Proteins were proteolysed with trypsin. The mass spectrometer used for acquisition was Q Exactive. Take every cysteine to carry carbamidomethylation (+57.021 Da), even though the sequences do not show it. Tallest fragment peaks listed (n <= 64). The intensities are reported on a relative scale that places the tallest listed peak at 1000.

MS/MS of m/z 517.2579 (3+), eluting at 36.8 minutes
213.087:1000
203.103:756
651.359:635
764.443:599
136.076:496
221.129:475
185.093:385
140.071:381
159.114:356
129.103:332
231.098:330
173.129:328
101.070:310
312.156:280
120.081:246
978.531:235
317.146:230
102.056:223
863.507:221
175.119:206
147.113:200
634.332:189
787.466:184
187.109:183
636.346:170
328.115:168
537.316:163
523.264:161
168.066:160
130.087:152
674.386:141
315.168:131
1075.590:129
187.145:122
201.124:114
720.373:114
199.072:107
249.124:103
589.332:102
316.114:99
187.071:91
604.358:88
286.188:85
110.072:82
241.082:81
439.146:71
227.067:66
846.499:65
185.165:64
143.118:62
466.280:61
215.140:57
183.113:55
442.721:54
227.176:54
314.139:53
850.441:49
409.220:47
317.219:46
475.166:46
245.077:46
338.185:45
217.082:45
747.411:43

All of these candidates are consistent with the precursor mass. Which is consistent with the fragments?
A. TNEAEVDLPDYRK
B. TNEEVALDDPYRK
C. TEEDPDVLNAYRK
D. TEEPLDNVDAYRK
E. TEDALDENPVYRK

C, i.e. TEEDPDVLNAYRK.

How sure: 0.99
Peak identities: 147.113 is y1 | 466.280 is y3 | 537.316 is y4 | 651.359 is y5 | 764.443 is y6 | 863.507 is y7 | 978.531 is y8 | 1075.590 is y9 | 231.098 is b2 | 475.166 is b4 | 129.103 is y1-18 | 130.087 is y1-17 | 286.188 is y2-17 | 634.332 is y5-17 | 747.411 is y6-17 | 213.087 is b2-18 | 203.103 is a2 | 217.082 is internal-ED-28 | 227.067 is internal-ED-18 | 245.077 is internal-ED | 312.156 is internal-PDV | 328.115 is internal-DPD | 102.056 is imm. E | 136.076 is imm. Y